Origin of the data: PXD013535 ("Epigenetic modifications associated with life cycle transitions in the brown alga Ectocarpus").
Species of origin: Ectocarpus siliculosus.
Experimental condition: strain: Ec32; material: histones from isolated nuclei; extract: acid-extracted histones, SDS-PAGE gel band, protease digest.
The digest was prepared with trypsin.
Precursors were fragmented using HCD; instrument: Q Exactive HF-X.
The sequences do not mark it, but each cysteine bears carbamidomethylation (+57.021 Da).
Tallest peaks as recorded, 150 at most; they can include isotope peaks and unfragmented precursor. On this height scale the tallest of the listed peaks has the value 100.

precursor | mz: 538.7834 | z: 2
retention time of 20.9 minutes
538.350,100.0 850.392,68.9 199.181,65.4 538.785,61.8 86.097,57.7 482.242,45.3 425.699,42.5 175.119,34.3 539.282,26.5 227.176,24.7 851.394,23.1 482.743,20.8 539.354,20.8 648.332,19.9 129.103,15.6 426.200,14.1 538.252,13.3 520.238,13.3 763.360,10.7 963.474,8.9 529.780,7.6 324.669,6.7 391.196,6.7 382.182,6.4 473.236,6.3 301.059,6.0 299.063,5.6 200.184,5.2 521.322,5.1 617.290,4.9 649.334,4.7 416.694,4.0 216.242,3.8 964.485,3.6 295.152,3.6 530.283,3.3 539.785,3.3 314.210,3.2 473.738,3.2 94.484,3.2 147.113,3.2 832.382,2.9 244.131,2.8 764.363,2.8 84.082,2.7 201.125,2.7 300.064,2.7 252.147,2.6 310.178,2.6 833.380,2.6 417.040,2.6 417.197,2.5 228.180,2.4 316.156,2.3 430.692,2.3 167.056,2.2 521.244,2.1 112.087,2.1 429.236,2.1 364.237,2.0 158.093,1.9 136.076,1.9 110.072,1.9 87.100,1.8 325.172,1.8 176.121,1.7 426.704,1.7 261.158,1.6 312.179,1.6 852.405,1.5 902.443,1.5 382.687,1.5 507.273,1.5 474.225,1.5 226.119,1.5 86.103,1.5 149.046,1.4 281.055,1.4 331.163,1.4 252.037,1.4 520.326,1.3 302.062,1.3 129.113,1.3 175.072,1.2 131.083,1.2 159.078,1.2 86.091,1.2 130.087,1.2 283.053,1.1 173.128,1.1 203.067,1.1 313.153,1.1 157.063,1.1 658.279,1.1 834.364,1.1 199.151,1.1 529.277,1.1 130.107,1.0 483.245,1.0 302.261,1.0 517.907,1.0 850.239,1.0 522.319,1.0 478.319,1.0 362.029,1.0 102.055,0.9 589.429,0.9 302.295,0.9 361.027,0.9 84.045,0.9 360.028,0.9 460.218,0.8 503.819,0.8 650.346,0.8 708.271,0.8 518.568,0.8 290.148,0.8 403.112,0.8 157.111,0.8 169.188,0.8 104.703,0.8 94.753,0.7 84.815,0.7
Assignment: ILSDKETDR (firm)
Modified residues: none; Formula: C44H77N13O18; Matched intensity: 72%; Bonds covered: 8 of 8; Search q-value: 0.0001; Protein: Dihydrolipoyl dehydrogenase (GCSL, D8LBF4); Protein positions: 435-443; Residues whose order the peaks leave open: none
Ion assignments:
y7+	850.39
a2+	199.18
p++	538.79
imm L/I	86.10
y8++	482.24
y7++	425.70
y1+	175.12
p++ isotope	539.28
b2+	227.18
y7+ isotope	851.39
y8++ isotope	482.74
y5+	648.33
y7++ isotope	426.20
y4+	520.24
y6+	763.36
y8+	963.47
p-H2O++	529.78
y5++	324.67
y3+	391.20
y6++	382.18
y8-H2O++	473.24
a2+ isotope	200.18
y5+ isotope	649.33
y7-H2O++	416.69
y8+ isotope	964.49
p-H2O++ isotope	530.28
p++ 2nd isotope	539.79
b3+	314.21
y8-H2O++ isotope	473.74
y7-H2O+	832.38
int(DK)	244.13
y6+ isotope	764.36
imm K-NH3	84.08
int(LS)	201.13
y7-H2O+ isotope	833.38
y7-H2O++ isotope	417.20
b2+ isotope	228.18
y5-NH3++	316.16
y4+ isotope	521.24
imm R-NH3	112.09
b4+	429.24
y1-NH3+	158.09
imm L/I isotope	87.10
y5++ isotope	325.17
y1+ isotope	176.12
y7++ 2nd isotope	426.70
y7+ 2nd isotope	852.41
b8+	902.44
y6++ isotope	382.69
int(SDK)	331.16
imm R	129.11
int(SD-CO)	175.07
int(LS-CO)	173.13
int(SD)	203.07
int(SDK-H2O)	313.15
y8++ 2nd isotope	483.25
imm E	102.06
imm E-H2O	84.05
y2+	290.15
y1-H2O+	157.11